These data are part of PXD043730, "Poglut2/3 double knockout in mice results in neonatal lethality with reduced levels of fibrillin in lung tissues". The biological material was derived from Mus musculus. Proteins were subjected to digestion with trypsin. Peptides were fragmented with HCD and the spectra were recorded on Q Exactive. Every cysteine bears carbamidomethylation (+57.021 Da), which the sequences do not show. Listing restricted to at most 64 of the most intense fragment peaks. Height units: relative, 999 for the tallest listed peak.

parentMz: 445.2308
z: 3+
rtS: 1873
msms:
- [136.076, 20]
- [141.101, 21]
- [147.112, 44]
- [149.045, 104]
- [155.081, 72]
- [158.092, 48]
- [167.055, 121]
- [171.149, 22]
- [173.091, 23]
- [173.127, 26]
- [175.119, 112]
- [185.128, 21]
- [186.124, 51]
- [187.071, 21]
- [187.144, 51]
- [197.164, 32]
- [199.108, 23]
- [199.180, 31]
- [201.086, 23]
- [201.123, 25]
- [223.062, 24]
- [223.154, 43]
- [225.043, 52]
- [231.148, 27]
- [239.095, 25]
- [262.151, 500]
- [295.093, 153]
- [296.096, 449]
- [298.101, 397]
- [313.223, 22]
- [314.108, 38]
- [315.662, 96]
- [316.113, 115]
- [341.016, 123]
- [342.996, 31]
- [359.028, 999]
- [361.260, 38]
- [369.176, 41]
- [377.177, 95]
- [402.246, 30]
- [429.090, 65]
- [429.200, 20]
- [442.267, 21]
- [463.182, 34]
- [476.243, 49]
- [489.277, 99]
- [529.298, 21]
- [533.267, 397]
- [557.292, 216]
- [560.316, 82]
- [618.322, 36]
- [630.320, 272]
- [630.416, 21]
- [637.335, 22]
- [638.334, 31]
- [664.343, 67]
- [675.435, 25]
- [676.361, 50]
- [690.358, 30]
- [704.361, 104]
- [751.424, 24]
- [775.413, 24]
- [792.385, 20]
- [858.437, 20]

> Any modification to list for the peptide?
No reportable modification.

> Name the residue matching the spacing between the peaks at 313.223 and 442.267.
Gap: 129.044 | Match: glutamate (E) | Residue mass: 129.043

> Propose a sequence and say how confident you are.
KIAEDFPGVDSR - 0.99

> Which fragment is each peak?
158.092 y1-NH3, 175.119 y1, 262.151 y2, 298.101 int AED-H2O, 313.223 b3, 315.662 y6²⁺, 316.113 int AED, 369.176 int PGVD, 377.177 y3, 429.200 int IAED, 442.267 b4, 463.182 int AEDF, 476.243 y4, 529.298 a5, 533.267 y5, 557.292 b5, 630.320 y6, 676.361 a6, 704.361 b6, 858.437 b8